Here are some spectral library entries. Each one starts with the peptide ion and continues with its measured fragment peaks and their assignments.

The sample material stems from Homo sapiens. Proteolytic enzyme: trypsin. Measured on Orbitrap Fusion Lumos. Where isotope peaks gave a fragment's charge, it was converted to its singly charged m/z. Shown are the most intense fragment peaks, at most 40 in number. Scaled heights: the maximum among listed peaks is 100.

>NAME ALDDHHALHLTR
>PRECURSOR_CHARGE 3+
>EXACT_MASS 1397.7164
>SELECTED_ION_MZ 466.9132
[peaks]
110.071,9 immonium H
129.102,13
136.076,13
147.113,6
157.134,36 a2
175.119,11 y1
185.129,7 b2
215.139,6 int. LT
228.098,7
246.108,7
276.167,5 y2
349.122,12
368.118,8 int. DDH
389.251,11 y3
402.666,7
430.851,8
435.693,6
444.199,11
457.208,5
526.310,27 y4
639.395,11 y5
710.429,28 y6
731.404,7
759.300,10
760.293,9
847.489,43 y7
888.394,29
914.404,26
984.547,33 y8
1013.512,7
1052.596,100
1074.313,11
1099.577,17 y9
1196.588,21 y10-H2O
1208.686,39
1214.601,96 y10
1295.718,7
1327.688,42 y11
1398.487,78
1398.614,37
Confidence: 99%